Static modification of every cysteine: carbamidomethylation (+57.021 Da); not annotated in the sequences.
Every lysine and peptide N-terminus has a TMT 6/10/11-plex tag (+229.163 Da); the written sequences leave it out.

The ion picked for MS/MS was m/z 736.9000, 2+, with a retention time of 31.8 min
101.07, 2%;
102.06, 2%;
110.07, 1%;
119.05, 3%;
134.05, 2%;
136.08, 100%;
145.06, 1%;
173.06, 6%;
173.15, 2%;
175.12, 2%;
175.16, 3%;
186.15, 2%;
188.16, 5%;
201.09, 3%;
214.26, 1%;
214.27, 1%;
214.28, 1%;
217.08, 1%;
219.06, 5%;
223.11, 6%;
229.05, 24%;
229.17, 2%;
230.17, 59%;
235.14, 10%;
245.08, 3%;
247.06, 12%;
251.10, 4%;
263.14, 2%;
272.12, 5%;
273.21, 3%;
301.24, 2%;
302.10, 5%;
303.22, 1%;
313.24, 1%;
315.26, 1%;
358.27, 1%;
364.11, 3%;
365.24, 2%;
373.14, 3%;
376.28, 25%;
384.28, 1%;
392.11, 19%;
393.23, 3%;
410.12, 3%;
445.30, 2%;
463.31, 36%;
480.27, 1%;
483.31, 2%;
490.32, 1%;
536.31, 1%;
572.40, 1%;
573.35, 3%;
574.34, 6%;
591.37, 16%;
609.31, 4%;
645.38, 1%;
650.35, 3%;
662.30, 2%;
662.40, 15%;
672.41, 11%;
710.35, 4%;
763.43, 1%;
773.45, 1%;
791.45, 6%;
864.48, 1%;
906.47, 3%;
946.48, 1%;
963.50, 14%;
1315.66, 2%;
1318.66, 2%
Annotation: imm(Y) = 136.08, cleaved tag = 230.17, y1 = 376.28, b3 = 609.31, b4 = 710.35, y3 = 650.35, b1 = 393.23, imm(E) = 102.06, a1 = 365.24, y4 = 763.43, y2 = 536.31, y1-H2O = 358.27, y5 = 864.48, b2 = 480.27
Peptide: YSETLNCK (very high)
Mods: only the fixed ones; Chemical formula: C58[13C]8H107N13[15N]2O20S; Share of listed intensity explained: 43%; Bond coverage: 7 of 7; Taxon: Mus musculus; Residues whose order the peaks leave open: none

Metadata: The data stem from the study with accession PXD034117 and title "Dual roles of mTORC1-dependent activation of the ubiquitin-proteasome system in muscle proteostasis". The sample comes from Mus musculus. Sample conditions: material: skeletal muscle. Enzyme used for proteolysis: trypsin. Mass spectrometer used: Q Exactive HF.